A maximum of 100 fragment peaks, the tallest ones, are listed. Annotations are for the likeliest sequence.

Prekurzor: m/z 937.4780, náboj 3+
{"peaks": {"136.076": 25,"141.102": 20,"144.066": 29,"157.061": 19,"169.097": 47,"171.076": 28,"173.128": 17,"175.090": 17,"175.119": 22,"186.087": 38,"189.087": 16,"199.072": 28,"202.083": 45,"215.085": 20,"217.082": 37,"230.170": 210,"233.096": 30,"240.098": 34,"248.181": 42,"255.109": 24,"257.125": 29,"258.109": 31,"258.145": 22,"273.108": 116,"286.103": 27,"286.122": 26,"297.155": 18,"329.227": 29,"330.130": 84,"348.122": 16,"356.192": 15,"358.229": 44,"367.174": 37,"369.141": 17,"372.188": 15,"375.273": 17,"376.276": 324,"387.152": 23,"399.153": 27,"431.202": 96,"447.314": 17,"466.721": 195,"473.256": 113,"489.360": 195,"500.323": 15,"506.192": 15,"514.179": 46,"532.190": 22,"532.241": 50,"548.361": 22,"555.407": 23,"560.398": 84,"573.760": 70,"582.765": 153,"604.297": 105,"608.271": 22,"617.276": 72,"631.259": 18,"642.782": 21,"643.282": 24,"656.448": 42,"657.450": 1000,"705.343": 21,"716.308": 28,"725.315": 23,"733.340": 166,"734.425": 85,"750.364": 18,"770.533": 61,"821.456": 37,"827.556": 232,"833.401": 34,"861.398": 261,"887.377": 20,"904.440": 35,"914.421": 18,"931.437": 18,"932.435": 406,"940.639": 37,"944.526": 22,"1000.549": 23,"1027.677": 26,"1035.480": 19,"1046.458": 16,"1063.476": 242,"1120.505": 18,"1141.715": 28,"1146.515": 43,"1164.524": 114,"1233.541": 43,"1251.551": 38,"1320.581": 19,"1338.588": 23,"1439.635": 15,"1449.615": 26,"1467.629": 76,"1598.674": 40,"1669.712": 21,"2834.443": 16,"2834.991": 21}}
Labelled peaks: 376.28 is y1 +K[TMT6plex]; 489.36 is y2 +L; 560.40 is y3 +A; 657.45 is y4 +P; 329.23 is y4 2+; 770.53 is y5 +L; 827.56 is y6 +G; 940.64 is y7 +L; 1027.68 is y8 +S; 1141.72 is y9 +N; 358.23 is b1 +[TMT6plex]-Q; 473.26 is b2 +D; 604.30 is b3 +M; 733.34 is b4 +E; 861.40 is b5 +Q; 932.44 is b6 +A; 1063.48 is b7 +M; 1164.52 is b8 +T; 1251.55 is b9 +S; 1338.59 is b10 +S; 1467.63 is b11 +E; 1598.67 is b12 +M; 1669.71 is b13 +A; 716.31 is b4-NH3; 914.42 is b6-H2O; 1046.46 is b7-NH3; 1146.52 is b8-H2O; 1233.54 is b9-H2O; 1320.58 is b10-H2O; 1449.62 is b11-H2O; 705.34 is a4; 833.40 is a5; 904.44 is a6; 1035.48 is a7; 1439.64 is a11; 141.10 is int PA-CO; 169.10 is int PA; 171.08 is int TS-H2O; 186.09 is int AN; 189.09 is int TS; 199.07 is int SE-H2O; 202.08 is int NS; 215.09 is int MT-H2O; 217.08 is int SE; 233.10 is int MT; 240.10 is int EQ-H2O; 258.11 is int EQ; 258.15 is int SLG; 348.12 is int SEM; 372.19 is int NSLG; 230.17 is whole tag
Possible identities:
  [TMT6plex]-QDMEQAMTSSEMANSLGLPALK[TMT6plex] (confidence 0.99)
Monoisotopic mass: 2809.4066 Da; Bond coverage: 21 of 21; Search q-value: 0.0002; Organism: Homo sapiens; Measured neutral mass: 2809.412 Da

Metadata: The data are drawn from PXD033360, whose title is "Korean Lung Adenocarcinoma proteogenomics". Source species: Homo sapiens. Conditions of this sample: material: lung tissue; clinical group: never-smoker lung adenocarcinoma without EGFR or ALK alteration; extract: tryptic peptides, high-pH reversed-phase fraction, global proteome; fraction: 19. The digest was prepared with trypsin. Acquisition details: instrument Q Exactive, fragmentation HCD.